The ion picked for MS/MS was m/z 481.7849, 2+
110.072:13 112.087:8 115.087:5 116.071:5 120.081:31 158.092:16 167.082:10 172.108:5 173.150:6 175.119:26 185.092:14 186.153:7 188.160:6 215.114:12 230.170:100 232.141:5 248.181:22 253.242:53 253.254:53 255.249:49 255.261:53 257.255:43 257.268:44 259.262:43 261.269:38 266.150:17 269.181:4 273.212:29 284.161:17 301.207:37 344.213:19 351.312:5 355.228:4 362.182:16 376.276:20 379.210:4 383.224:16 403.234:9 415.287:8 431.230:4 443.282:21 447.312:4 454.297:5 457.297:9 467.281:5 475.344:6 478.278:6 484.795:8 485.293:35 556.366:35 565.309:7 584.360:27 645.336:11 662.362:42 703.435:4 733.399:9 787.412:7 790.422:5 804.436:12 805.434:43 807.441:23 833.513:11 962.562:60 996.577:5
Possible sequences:
1) (+229.16)-APSVFGR (99%)
Mods: a TMT 6/10/11-plex tag on the N-terminus | Share of listed intensity explained: 44% | Backbone bonds with an ion: 6 of 6 | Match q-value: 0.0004 | Source protein: Uncharacterized protein (KIW84_045845, A0A9D4XJL4) | Position in protein: 64-70 | Species: Pisum sativum | Observed mass: 961.555 Da | Stretches of unproven order: none
Assignments:
110.072 13 unassigned
112.087 8 imm. R-NH3
115.087 5 unassigned
116.071 5 unassigned
120.081 31 imm. F
158.092 16 y1-NH3
167.082 10 unassigned
172.108 5 unassigned
173.150 6 unassigned
175.119 26 y1
185.092 14 unassigned
186.153 7 unassigned
188.160 6 unassigned
215.114 12 y2-NH3
230.170 100 intact tag
232.141 5 y2
248.181 22 unassigned
253.242 53 unassigned
253.254 53 unassigned
255.249 49 unassigned
255.261 53 unassigned
257.255 43 unassigned
257.268 44 unassigned
259.262 43 unassigned
261.269 38 unassigned
266.150 17 int PSV-H2O
269.181 4 unassigned
273.212 29 a1
284.161 17 int PSV
301.207 37 b1
344.213 19 unassigned
351.312 5 unassigned
355.228 4 unassigned
362.182 16 y3-NH3
376.276 20 unassigned
379.210 4 y3
383.224 16 unassigned
403.234 9 unassigned
415.287 8 unassigned
431.230 4 int PSVF
443.282 21 unassigned
447.312 4 unassigned
454.297 5 unassigned
457.297 9 a3
467.281 5 b3-H2O
475.344 6 unassigned
478.278 6 y4
484.795 8 unassigned
485.293 35 b3
556.366 35 a4
565.309 7 y5
584.360 27 b4
645.336 11 y6-NH3
662.362 42 y6
703.435 4 unassigned
733.399 9 unassigned
787.412 7 unassigned
790.422 5 unassigned
804.436 12 unassigned
805.434 43 unassigned
807.441 23 unassigned
833.513 11 unassigned
962.562 60 parent
996.577 5 unassigned

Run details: Source species: Lathyrus oleraceus subsp. oleraceus. Sample conditions: material: seed protein isolate. Proteins were digested with trypsin. The measurements were made on Q Exactive.